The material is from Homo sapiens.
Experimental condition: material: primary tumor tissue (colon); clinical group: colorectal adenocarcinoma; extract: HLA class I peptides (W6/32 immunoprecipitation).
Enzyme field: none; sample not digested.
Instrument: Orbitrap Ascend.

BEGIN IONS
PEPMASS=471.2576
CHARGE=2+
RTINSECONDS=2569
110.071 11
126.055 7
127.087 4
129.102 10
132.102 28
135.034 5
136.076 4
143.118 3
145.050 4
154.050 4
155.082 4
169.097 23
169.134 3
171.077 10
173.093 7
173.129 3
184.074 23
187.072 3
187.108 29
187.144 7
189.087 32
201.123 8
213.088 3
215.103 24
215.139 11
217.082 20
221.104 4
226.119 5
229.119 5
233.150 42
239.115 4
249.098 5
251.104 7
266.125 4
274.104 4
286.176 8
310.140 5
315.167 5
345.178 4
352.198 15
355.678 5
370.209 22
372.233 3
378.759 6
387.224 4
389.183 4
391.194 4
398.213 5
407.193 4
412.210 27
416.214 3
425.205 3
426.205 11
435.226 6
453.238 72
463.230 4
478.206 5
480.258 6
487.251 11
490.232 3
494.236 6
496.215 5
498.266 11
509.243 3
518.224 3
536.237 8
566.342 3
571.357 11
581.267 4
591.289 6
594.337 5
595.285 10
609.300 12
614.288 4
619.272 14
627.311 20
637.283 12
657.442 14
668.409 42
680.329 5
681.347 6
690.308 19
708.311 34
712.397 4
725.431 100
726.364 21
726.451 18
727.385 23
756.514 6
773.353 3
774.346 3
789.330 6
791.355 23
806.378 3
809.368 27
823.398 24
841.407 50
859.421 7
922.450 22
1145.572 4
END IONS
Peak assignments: 132.102 y1 +L, 571.357 y5, 668.409 y6 +P, 725.431 y7 +G, 217.082 b2 +SE, 274.104 b3 +G, 614.288 b6 +PSR, 189.087 a2, 398.213 internal GPSR
Putative peptide: SEGPSRPVL (0.99)
Chemical formula: C40H68N12O14; Theoretical neutral mass: 940.4978 Da; Bond coverage: 5 of 8; From protein: E3 SUMO-protein ligase KIAA1586 (KIAA1586, Q9HCI6); Protein positions: 35-43